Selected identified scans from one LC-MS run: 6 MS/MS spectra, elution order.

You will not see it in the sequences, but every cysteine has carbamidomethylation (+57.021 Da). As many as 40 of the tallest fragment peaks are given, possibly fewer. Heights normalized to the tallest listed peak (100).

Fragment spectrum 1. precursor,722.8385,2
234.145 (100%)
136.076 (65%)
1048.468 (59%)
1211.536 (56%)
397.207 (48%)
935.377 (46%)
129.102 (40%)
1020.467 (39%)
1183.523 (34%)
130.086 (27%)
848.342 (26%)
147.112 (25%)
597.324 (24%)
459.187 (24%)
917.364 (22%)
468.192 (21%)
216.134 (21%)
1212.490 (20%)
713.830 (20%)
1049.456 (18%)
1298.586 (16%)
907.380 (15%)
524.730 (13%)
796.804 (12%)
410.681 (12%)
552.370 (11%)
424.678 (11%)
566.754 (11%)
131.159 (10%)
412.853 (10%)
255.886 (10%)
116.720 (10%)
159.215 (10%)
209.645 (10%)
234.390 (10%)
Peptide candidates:
- CRGTGCGVSLYSK | high, 90%
Explained intensity: 79%
Order not shown by the fragments: C1-V8
Labelled peaks: 129.102: y1-H2O, 130.086: y1-NH3, 136.076: imm Y, 147.112: y1, 216.134: y2-H2O, 234.145: y2, 397.207: y3, 424.678: b8++, 459.187: b9-H2O++, 468.192: b9++, 524.730: b10++, 597.324: y5, 713.830: p-H2O++, 848.342: b8, 907.380: a9, 917.364: b9-H2O, 935.377: b9, 1020.467: a10, 1048.468: b10, 1211.536: b11, 1298.586: b12

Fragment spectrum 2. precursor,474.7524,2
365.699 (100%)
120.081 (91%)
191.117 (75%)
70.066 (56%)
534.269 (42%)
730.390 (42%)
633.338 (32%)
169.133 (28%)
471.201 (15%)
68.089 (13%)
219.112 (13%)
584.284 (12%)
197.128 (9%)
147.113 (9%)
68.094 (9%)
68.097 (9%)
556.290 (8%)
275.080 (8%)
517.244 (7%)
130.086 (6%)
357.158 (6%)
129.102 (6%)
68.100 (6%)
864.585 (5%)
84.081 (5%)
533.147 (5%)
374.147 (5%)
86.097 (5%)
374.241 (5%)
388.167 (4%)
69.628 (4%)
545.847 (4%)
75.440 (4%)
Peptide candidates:
- AFPVCNLK | very high, 99%
Explained intensity: 90%
Order not shown by the fragments: A1-F2, N6-L7
Labelled peaks: 70.066: imm P, 84.081: imm K-NH3, 86.097: imm L/I, 120.081: imm F, 129.102: y1-H2O, 130.086: y1-NH3, 147.113: y1, 169.133: internal-PV-CO, 191.117: a2, 197.128: internal-PV, 219.112: b2, 275.080: internal-CN, 357.158: internal-PVC, 365.699: y6++, 374.147: internal-VCN, 374.241: y3, 388.167: internal-CNL, 471.201: internal-PVCN, 517.244: y4-NH3, 534.269: y4, 584.284: internal-PVCNL, 633.338: y5, 730.390: y6

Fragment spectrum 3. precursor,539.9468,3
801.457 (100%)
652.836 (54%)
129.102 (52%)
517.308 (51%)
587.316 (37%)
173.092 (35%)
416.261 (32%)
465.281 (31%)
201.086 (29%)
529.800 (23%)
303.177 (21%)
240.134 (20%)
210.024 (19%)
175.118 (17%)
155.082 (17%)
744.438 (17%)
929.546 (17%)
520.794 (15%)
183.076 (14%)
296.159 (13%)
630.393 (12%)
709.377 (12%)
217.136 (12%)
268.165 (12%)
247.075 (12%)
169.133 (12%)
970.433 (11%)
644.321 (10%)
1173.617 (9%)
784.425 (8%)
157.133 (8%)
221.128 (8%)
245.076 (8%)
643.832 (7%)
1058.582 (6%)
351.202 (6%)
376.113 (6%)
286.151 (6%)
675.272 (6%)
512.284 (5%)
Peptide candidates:
- EAIMDEKGNLTLQR | very high, 99%
Explained intensity: 77%
Order not shown by the fragments: E1-A2
Labelled peaks: 173.092: a2, 175.118: y1, 183.076: b2-H2O, 201.086: b2, 245.076: internal-DE, 247.075: internal-MD, 286.151: y2-NH3, 296.159: b3-H2O, 303.177: y2, 416.261: y3, 465.281: y8++, 517.308: y4, 520.794: y9-H2O++, 529.800: y9++, 587.316: y10++, 630.393: y5, 643.832: y11-H2O++, 644.321: y11-NH3++, 652.836: y11++, 709.377: y12++, 744.438: y6, 784.425: y7-NH3, 801.457: y7, 929.546: y8, 970.433: b9-H2O, 1058.582: y9, 1173.617: y10

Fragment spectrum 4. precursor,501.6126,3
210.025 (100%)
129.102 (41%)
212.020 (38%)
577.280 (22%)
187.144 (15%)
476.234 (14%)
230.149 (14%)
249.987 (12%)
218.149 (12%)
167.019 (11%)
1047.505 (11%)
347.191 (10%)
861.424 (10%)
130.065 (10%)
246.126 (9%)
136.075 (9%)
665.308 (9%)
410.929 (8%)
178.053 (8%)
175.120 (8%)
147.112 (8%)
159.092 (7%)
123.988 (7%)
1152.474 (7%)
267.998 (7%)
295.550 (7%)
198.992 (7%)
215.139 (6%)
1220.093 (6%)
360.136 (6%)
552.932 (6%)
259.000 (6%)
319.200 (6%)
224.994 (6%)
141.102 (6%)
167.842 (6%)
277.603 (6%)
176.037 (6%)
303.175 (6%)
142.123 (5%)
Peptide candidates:
- LTKLWGNLTEEAK | very high, 99%
Explained intensity: 33%
Taxon: Trypanosoma cruzi
Order not shown by the fragments: L1-T2, K3-L4, G6-L8
Labelled peaks: 129.102: y1-H2O, 147.112: y1, 159.092: imm W, 187.144: a2, 215.139: b2, 218.149: y2, 347.191: y3, 360.136: internal-TEE, 476.234: y4, 577.280: y5, 861.424: y8, 1047.505: y9

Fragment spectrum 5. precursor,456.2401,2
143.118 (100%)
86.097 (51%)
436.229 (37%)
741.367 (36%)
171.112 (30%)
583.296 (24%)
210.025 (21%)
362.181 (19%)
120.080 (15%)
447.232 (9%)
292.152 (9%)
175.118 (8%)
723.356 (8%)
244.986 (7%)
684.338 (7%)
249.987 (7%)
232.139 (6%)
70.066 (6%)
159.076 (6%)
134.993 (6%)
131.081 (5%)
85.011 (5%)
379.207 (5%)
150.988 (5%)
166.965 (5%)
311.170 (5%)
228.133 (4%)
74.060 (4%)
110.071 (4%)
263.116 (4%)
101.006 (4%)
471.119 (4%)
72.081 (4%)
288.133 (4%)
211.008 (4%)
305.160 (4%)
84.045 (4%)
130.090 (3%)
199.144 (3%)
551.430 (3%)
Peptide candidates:
- GLGTFGFGR | very high, 99%
Explained intensity: 78%
Order not shown by the fragments: G1-L2
Labelled peaks: 74.060: imm T, 86.097: imm L/I, 120.080: imm F, 131.081: internal-GT-CO, 143.118: a2, 159.076: internal-GT, 171.112: b2, 175.118: y1, 228.133: b3, 232.139: y2, 292.152: y5++, 311.170: b4-H2O, 362.181: y3-NH3, 379.207: y3, 436.229: y4, 447.232: p-H2O++, 583.296: y5, 684.338: y6, 723.356: y7-H2O, 741.367: y7

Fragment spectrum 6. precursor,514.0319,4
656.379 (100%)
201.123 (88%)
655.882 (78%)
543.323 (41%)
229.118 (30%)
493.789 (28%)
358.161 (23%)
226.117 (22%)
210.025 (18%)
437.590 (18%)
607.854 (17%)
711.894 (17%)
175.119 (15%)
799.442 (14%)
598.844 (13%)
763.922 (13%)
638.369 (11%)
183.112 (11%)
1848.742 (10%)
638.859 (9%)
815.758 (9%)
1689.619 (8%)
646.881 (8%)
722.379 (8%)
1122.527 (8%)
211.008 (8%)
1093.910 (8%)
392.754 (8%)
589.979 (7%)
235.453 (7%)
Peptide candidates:
- DLEVASQPQVSDVLAVARR | high, 90%
Explained intensity: 72%
Taxon: Trypanosoma cruzi
Order not shown by the fragments: D1-L2, V4-Q7, P8-Q9, S11-D12, V13-R18
Labelled peaks: 175.119: y1, 201.123: a2, 226.117: internal-QP, 229.118: b2, 358.161: b3, 392.754: y7++, 437.590: y12+++, 493.789: y9++, 543.323: y10++, 598.844: y11-NH3++, 646.881: y12-H2O++, 655.882: y12++, 656.379: y12++ 13C

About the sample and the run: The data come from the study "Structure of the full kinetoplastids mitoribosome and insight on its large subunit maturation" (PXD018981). Species in the dataset: Leishmania tarentolae and Trypanosoma cruzi cruzi. Digestion: trypsin. Instrument of acquisition: Q Exactive.